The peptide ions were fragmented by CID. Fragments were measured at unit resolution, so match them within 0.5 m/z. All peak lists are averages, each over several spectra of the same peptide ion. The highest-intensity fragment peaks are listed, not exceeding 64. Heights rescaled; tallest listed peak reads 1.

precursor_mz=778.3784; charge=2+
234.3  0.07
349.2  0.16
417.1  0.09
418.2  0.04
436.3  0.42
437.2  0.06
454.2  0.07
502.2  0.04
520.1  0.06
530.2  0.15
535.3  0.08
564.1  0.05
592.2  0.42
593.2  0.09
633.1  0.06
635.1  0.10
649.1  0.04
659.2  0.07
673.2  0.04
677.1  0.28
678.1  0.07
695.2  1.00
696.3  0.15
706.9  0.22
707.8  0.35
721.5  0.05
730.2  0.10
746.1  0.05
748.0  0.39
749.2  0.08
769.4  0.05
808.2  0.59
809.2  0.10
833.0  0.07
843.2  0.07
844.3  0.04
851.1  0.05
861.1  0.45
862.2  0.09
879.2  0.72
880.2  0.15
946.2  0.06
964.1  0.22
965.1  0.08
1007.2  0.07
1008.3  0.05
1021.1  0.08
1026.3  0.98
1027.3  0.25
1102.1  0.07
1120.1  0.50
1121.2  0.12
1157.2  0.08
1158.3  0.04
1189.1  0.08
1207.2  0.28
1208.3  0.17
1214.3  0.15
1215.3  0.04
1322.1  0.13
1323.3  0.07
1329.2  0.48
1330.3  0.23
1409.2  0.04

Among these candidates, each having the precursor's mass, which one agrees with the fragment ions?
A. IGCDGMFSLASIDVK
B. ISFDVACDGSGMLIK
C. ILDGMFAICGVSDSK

Answer: C
The matched b and y ions number 3 for A, 6 for B and 22 for C.

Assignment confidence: confident, 99%
Assignments:
* 695.2 = y7
* 1026.3 = y10
* 879.2 = y9
* 808.2 = y8
* 1120.1 = b11
* 1329.2 = y13
* 861.1 = b8
* 592.2 = y6
* 436.3 = y4
* 748.0 = b7
* 677.1 = b6
* 1207.2 = b12
* 1027.3 = y10 isotope
* 1330.3 = y13 isotope
* 964.1 = b9
* 1208.3 = b12 isotope
* 349.2 = y3
* 880.2 = y9 isotope
* 530.2 = b5
* 1214.3 = y12
* 696.3 = y7 isotope
* 1121.2 = b11 isotope
* 730.2 = b7-H2O
* 809.2 = y8 isotope
* 593.2 = y6 isotope
* 862.2 = b8 isotope
* 965.1 = b9 isotope
* 535.3 = y5
* 1157.2 = y11
* 1021.1 = b10
* 659.2 = b6-H2O
* 843.2 = b8-H2O
* 437.2 = y4 isotope
* 946.2 = b9-H2O
* 769.4 = precursor-H2O++
* 844.3 = b8-H2O isotope
* 502.2 = a5
* 1158.3 = y11 isotope
* 1215.3 = y12 isotope
* 649.1 = a6